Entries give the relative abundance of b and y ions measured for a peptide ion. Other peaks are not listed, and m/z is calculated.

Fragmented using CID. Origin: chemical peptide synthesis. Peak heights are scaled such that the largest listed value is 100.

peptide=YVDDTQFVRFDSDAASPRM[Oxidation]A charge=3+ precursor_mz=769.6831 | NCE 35
263.139[5] <b2>
360.179[1] <y7++>
378.166[1] <b3>
490.244[21] <y4>
493.193[2] <b4>
518.722[2] <y10++>
562.772[6] <b9++>
577.276[34] <y5>
592.256[2] <y11++>
594.241[2] <b5>
648.313[37] <y6>
670.307[36] <y12++>
693.820[16] <b11++>
719.350[18] <y7>
722.299[20] <b6>
737.336[20] <b12++>
793.375[14] <y14++>
794.849[13] <b13++>
830.368[37] <b14++>
834.377[8] <y8>
857.404[19] <y15++>
865.886[37] <b15++>
869.368[4] <b7>
907.928[11] <y16++>
909.402[30] <b16++>
921.409[9] <y9>
957.929[2] <b17++>
965.442[8] <y17++>
968.436[9] <b8>
1022.955[100] <y18++>
1036.436[5] <y10>
1124.537[5] <b9>
1183.505[2] <y11>

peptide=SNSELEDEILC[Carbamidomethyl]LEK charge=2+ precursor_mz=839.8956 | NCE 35
276.155[4] <y2>
289.114[2] <b3>
389.239[14] <y3>
418.157[4] <b4>
531.241[12] <b5>
549.270[100] <y4>
631.321[5] <y10++>
660.284[10] <b6>
662.354[68] <y5>
695.842[1] <y11++>
739.358[16] <y12++>
775.310[35] <b7>
904.353[29] <b8>
1017.437[29] <b9>
1019.508[55] <y8>
1130.521[47] <b10>
1148.550[73] <y9>
1261.634[46] <y10>
1290.552[14] <b11>
1390.677[9] <y11>
1403.636[12] <b12>
1477.709[13] <y12>
1532.678[24] <b13>

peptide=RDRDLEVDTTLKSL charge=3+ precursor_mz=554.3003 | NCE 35
219.134[8] <y2>
272.135[10] <b2>
347.229[4] <y3>
393.199[4] <b6++>
442.733[2] <b7++>
460.313[1] <y4>
500.246[33] <b8++>
543.263[4] <b4>
601.294[19] <b10++>
657.836[58] <b11++>
662.408[6] <y6>
695.383[2] <y12++>
721.884[100] <b12++>
765.400[1] <b13++>
999.485[1] <b8>
1118.630[2] <y10>

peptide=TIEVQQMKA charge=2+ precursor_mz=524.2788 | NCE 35
215.139[22] <b2>
218.150[6] <y2>
344.182[12] <b3>
349.190[5] <y3>
417.213[4] <y7++>
443.250[26] <b4>
473.755[4] <y8++>
477.249[8] <y4>
479.755[30] <b8++>
571.309[7] <b5>
605.308[15] <y5>
699.367[5] <b6>
704.376[24] <y6>
830.408[21] <b7>
833.419[100] <y7>

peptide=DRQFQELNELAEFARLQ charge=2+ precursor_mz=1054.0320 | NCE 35
634.367[8] <y5>
675.321[2] <b5>
763.410[2] <y6>
804.363[5] <b6>
834.447[4] <y7>
917.448[3] <b7>
918.468[1] <y15++>
924.455[11] <b15++>
947.531[9] <y8>
980.997[7] <b16++>
996.518[100] <y16++>
1031.490[10] <b8>
1076.573[2] <y9>
1160.533[6] <b9>
1190.616[3] <y10>
1273.617[3] <b10>
1303.700[7] <y11>
1344.654[2] <b11>
1432.743[2] <y12>
1473.697[7] <b12>
1560.802[1] <y13>
1707.870[2] <y14>
1835.929[1] <y15>

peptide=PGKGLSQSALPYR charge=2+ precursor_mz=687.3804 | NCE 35
283.176[18] <b3>
338.182[3] <y2>
340.198[6] <b4>
413.725[2] <b9++>
435.235[91] <y3>
453.282[22] <b5>
461.243[2] <y8++>
470.267[1] <b10++>
517.785[3] <y9++>
518.793[1] <b11++>
540.314[17] <b6>
546.296[2] <y10++>
548.319[27] <y4>
600.325[3] <b12++>
610.343[76] <y11++>
619.356[19] <y5>
638.854[54] <y12++>
668.373[23] <b7>
706.388[36] <y6>
755.405[10] <b8>
826.442[17] <b9>
834.447[27] <y7>
921.479[100] <y8>
939.526[76] <b10>
1034.563[22] <y9>
1036.579[3] <b11>
1091.584[72] <y10>
1199.642[13] <b12>
1219.679[1] <y11>
1276.701[3] <y12>